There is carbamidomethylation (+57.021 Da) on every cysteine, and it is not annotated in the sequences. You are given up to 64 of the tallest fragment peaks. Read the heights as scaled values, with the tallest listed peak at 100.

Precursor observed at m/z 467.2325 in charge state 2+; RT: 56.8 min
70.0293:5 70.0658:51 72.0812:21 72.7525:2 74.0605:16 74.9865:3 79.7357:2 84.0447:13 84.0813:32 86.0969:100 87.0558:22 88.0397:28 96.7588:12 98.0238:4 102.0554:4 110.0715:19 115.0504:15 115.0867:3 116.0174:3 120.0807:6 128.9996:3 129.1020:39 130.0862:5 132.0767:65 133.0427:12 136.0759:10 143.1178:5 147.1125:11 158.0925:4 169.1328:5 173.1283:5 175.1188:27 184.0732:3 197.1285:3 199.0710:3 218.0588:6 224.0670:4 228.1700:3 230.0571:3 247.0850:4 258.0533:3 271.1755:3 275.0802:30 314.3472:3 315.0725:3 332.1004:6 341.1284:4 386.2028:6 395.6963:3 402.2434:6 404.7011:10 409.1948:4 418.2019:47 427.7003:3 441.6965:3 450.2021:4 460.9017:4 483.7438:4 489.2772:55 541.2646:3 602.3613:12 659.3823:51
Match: NCGISNIR, confident, 99%
Mods: only the fixed ones; Molecular formula: C36H64N14O13S; Calculated mass: 932.4498 Da; Matched intensity: 40%; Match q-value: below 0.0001; Source protein: Purine nucleoside phosphorylase (TRIADDRAFT_51162, B3SCP0); Neutral mass: 932.450 Da; Order taken from the database: N1-C2, N6-I7
Fragment matches:
mz,ion
86.0969,imm(L/I)
489.2772,y4
659.3823,y6
275.0802,b2
175.1188,y1
87.0558,a1
602.3613,y5
133.0427,imm(C(cam))
402.2434,y3
332.1004,b3
158.0925,y1-NH3
247.0850,a2
258.0533,b2-NH3
271.1755,y2-NH3
315.0725,b3-NH3

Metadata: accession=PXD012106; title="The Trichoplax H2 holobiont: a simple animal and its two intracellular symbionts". Organism(s): Trichoplax sp. H2. Sample details: material: whole animals. Protein cleavage by trypsin. Note that the data were acquired on Q Exactive with HCD fragmentation.